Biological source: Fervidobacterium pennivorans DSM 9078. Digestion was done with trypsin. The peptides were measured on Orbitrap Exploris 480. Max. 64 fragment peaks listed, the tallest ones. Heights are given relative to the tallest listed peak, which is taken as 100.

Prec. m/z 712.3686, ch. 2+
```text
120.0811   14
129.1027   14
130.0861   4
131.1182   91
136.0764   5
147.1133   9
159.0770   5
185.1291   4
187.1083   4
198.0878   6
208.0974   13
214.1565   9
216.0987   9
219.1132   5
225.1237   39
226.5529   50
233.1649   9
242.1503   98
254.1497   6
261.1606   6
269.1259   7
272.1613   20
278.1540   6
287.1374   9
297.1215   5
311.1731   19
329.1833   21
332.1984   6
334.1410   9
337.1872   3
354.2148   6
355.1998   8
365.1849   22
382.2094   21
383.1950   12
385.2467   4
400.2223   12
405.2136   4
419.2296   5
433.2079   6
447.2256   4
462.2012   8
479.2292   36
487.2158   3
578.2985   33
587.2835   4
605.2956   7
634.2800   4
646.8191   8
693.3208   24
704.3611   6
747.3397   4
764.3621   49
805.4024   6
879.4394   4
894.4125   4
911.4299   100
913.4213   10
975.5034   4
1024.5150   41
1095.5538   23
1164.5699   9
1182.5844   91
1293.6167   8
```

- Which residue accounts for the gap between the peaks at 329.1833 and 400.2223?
  gap=71.0390; residue=alanine (A); residue mass=71.0371

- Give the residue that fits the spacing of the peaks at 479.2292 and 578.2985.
  That is a gap of 99.0693, so it matches valine (V) (residue mass 99.0684).

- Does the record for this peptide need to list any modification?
  No, none to report.

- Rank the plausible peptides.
  #1 LQSAIFADVNSMK | high, 99%

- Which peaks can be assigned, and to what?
  F immonium: 120.0811
y1-H2O+: 129.1027
y1-NH3+: 130.0861
y1+: 147.1133
int. SA: 159.0770
int. AI: 185.1291
int. QS-H2O: 198.0878
a2+: 214.1565
int. QS: 216.0987
int. FA: 219.1132
b2-NH3+: 225.1237
int. IF-CO: 233.1649
b2+: 242.1503
int. SAI-H2O: 254.1497
int. IF: 261.1606
int. QSA-H2O: 269.1259
int. SAI: 272.1613
y2+: 278.1540
int. QSA: 287.1374
b3-H2O+: 311.1731
b3+: 329.1833
int. AIF: 332.1984
int. FAD: 334.1410
y3+: 365.1849
b4-H2O+: 382.2094
b4-NH3+: 383.1950
b4+: 400.2223
int. SAIF: 419.2296
int. FADV: 433.2079
int. IFAD: 447.2256
y4-NH3+: 462.2012
y4+: 479.2292
y5+: 578.2985
y12-H2O++: 646.8191
y6+: 693.3208
y7-NH3+: 747.3397
y7+: 764.3621
y8-NH3+: 894.4125
y8+: 911.4299
y9+: 1024.5150
y10+: 1095.5538
y11-H2O+: 1164.5699
y11+: 1182.5844
y12-NH3+: 1293.6167

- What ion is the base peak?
  The identity of the m/z 911.4299 peak is y8+: the last 8 residues (FADVNSMK), charge 1+.